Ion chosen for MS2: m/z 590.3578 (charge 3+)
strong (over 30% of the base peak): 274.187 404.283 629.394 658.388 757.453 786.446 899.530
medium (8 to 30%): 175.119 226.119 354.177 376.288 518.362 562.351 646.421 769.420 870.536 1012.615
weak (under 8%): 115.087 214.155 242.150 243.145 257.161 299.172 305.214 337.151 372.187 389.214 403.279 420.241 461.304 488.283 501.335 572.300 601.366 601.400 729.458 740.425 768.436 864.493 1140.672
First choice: [+304.2071]-VPQQILQGLVDVR
Match probability: 99%
PTMs: a TMTpro tag on the N-terminus; Chemical formula: C73[13C]7H138N20[15N]2O22; Calculated monoisotopic mass: 1768.0532 Da; Explained intensity: 88%; Backbone bonds with an ion: 12 of 12; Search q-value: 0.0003; From protein: Monoacylglycerol lipase ABHD6 (Abhd6, Q5XI64); Species: Rattus norvegicus; Observed mass: 1768.052 Da; Order not shown by the fragments: none
Fragment assignments:
- y1, 175.119
- int(QI-CO), 214.155
- int(PQ), 226.119
- int(QI), 242.150
- y2-NH3, 257.161
- y2, 274.187
- int(LQG), 299.172
- cleaved tag, 305.214
- int(PQQ), 354.177
- y3-NH3, 372.187
- a1, 376.288
- y3, 389.214
- b1, 404.283
- y4, 488.283
- b2, 501.335
- y5, 601.366
- a3, 601.400
- b3, 629.394
- y6, 658.388
- a4, 729.458
- b4-NH3, 740.425
- b4, 757.453
- y7-H2O, 768.436
- y7-NH3, 769.420
- y7, 786.446
- b5, 870.536
- y8, 899.530
- y9, 1012.615
- y10, 1140.672

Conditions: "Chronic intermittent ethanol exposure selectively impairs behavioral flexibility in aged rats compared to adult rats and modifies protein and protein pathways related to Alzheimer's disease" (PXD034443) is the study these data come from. The sample originates from Rattus norvegicus. Sample details: material: hippocampus; time: aged (70 weeks old at start); tmt mix: ethanol gavage and water gavage rats; fraction: 15. Digestion of the proteins employed trypsin. The peptides were measured on Q Exactive HF.